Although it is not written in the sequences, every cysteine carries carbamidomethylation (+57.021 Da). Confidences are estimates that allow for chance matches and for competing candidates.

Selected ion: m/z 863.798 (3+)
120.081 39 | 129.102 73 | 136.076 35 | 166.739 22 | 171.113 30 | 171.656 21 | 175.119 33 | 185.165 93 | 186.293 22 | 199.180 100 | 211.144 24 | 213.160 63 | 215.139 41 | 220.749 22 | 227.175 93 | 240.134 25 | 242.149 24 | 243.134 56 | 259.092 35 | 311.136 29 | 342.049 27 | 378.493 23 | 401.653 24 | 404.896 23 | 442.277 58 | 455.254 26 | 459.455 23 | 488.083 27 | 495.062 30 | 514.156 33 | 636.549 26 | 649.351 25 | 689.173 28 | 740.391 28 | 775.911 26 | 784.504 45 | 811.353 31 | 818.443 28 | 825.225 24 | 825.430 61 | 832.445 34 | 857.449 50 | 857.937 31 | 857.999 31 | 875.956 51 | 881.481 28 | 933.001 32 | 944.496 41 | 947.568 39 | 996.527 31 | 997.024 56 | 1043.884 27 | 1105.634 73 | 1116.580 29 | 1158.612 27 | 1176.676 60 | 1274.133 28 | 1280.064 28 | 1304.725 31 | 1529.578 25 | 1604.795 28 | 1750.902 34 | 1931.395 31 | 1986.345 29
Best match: LLEELGAITTDEQASAYKLTPLGR
Confidence: very likely
Modified residues: none | Backbone bonds with an ion: 11 of 23 | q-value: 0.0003 | Source protein: ATP-dependent RNA helicase HrpA (hrpA, P43329) | Taxon: Escherichia coli | Neutral mass: 2588.372 Da | Stretches of unproven order: E3-L5, G6-I8, T10-E12, S15-A16, K18-T20, P21-G23
Assigned peaks:
ion	m/z
Imm-Y	136.076
y1	175.119
a2	199.180
b2	227.175
internal LGA	242.149
y4	442.277
y7	784.504
y15++	825.430
y16++	875.956
y8	947.568
y19++	996.527
y19++ isotope	997.024
y10	1105.634
y11	1176.676
y12	1304.725
y16	1750.902

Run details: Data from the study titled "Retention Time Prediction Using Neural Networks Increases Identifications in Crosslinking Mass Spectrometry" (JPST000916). The analysed material came from Escherichia coli. The study develops a neural network (xiRT) to predict chromatographic retention times of crosslinked peptides and uses them to rescore crosslink identifications. Data come from a DSS-crosslinked E. coli lysate separated by SEC, SCX, hSAX and reversed-phase chromatography, and from a crosslinked Fanconi anaemia monoubiquitin ligase complex separated by SCX and reversed phase. The sample: material: Fanconi anaemia monoubiquitin ligase complex; extract: SCX fractionation; fraction: SCX 25 to 28. The digest was prepared with trypsin. Instrument | Q Exactive.